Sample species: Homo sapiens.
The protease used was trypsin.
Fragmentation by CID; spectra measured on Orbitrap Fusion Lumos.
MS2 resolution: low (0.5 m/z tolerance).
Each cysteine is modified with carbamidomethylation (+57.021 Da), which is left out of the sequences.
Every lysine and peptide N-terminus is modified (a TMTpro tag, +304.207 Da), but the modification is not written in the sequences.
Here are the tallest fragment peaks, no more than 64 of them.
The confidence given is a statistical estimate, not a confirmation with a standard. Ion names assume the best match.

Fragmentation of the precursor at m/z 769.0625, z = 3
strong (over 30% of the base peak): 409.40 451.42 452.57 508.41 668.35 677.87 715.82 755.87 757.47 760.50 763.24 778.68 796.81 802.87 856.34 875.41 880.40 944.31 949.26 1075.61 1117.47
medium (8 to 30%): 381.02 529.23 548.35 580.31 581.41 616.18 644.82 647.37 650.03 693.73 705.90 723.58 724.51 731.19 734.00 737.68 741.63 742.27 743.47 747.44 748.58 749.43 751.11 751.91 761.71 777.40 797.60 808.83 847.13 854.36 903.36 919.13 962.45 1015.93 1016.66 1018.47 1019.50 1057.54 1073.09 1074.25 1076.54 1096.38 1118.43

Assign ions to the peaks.
mz,ion
409.40,y3
903.36,y7
1018.47,y8
1117.47,y9
715.82,y12++
647.37,b3
760.50,b4
875.41,b5
962.45,b6
1075.61,b7
949.26,b14++
743.47,b4-NH3
763.24,parent-H2O+++
1019.50,y8 iso1
1076.54,b7 iso1
1118.43,y9 iso1

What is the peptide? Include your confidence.
1) DINLDSIIVDHQNDSFR (prob. 0.99)

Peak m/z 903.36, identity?
m/z 903.36: y7, the last 7 residues (HQNDSFR), charge 1+.

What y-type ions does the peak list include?
y3, y7, y8, y9 and y12.

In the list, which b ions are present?
b3, b4, b5, b6, b7 and b14.